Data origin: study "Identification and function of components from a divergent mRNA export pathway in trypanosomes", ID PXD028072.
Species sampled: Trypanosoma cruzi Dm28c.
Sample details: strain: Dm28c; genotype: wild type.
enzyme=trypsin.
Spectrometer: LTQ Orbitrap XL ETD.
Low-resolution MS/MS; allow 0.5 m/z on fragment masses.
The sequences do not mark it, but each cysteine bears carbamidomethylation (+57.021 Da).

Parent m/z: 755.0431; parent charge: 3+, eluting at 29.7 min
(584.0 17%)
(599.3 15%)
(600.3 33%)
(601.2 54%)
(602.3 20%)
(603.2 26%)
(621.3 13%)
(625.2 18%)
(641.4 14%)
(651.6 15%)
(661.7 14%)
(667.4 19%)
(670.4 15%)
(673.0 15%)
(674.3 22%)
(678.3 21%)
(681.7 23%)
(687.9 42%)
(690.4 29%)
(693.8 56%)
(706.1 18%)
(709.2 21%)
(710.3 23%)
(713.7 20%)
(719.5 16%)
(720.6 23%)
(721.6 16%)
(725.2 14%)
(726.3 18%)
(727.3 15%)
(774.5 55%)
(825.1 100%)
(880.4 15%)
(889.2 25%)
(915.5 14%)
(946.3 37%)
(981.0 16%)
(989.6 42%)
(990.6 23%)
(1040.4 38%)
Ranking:
#1 ALTSNQTGGSGDVQEDTTVVKR	90%
Chemical formula: C91H155N29O38; Precursor mass error: -0.6 ppm; Explained intensity: 34%; Bond coverage: 6 of 21; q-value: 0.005; Source protein: Uncharacterized protein (TCDM_05758, V5DEB6)
Annotation: 774.5 = y15++; 825.1 = y16++; 889.2 = y17++; 946.3 = y18++; 989.6 = y19++; 1040.4 = y20++; 693.8 = y20+++